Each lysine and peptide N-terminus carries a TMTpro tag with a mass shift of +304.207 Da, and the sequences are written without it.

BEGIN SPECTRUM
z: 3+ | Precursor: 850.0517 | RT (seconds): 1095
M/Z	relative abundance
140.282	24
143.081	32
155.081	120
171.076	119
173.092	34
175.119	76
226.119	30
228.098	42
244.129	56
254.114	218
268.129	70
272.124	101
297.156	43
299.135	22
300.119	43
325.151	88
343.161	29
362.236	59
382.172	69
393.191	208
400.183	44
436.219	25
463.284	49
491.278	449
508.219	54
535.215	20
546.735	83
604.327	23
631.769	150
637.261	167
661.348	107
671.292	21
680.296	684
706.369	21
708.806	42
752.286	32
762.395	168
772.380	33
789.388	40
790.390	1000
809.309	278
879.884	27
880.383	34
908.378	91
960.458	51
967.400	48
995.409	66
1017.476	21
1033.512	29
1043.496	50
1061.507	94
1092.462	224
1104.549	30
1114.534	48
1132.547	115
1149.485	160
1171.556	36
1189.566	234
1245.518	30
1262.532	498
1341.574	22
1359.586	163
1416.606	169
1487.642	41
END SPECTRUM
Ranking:
1. GEP[+15.9949]GEP[+15.9949]GTAGPP[+15.9949]GPSVGDEDSMR: likely
Precursor neutral mass: 2547.133 Da
Peak annotations:
internal P[+15.9949]G-28: 143.081
internal GP: 155.081
internal P[+15.9949]G: 171.076
internal TA: 173.092
y1: 175.119
internal AGP: 226.119
internal SVG: 244.129
internal P[+15.9949]GT-18: 254.114
internal GPP[+15.9949]: 268.129
internal P[+15.9949]GT: 272.124
internal EP[+15.9949]G: 300.119
internal GPP[+15.9949]G: 325.151
internal P[+15.9949]GTA: 343.161
b1: 362.236
y3: 393.191
internal P[+15.9949]GTAG: 400.183
a2: 463.284
b2: 491.278
y4: 508.219
y10^2: 546.735
b3: 604.327
y12^2: 631.769
y5: 637.261
b4: 661.348
y13-18^2: 671.292
y13^2: 680.296
y14^2: 708.806
y6: 752.286
a5: 762.395
b5-18: 772.380
b5: 790.390
y7: 809.309
y18^2: 879.884
y18^2 13C: 880.383
y8: 908.378
b7: 960.458
y9: 995.409
a8: 1033.512
b8-18: 1043.496
b8: 1061.507
y10: 1092.462
a9: 1104.549
b9-18: 1114.534
b9: 1132.547
y11: 1149.485
b10-18: 1171.556
b10: 1189.566
y12: 1262.532
y13-18: 1341.574
y13: 1359.586
y14: 1416.606
y15: 1487.642

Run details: Sample: Mus musculus. Sample conditions: extract: streptavidin-enriched biotinylated proteins; fraction: fraction 2. For digestion, trypsin was used. The data were collected using HCD fragmentation.